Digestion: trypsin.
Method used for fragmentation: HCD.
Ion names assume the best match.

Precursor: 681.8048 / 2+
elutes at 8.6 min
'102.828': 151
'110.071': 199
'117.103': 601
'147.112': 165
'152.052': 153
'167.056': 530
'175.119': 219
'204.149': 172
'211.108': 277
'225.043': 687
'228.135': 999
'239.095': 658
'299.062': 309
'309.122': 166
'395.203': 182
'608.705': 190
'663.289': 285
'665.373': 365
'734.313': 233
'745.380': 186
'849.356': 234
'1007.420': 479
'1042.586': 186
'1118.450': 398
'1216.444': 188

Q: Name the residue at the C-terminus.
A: Lysine, written K.

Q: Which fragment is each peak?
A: {"y1": 147.112, "b2-NH3": 211.108, "b2": 228.135, "y5": 663.289, "y6": 734.313, "y7": 849.356, "y9": 1007.420, "y10-NH3": 1118.450}

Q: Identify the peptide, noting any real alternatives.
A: VQQSADAEEEEK - 0.99

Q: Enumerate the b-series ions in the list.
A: b2.

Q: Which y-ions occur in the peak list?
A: y1, y5, y6, y7 and y9.

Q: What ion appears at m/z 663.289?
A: The peak at m/z 663.289 is y5: the last 5 residues (EEEEK), charge 1+.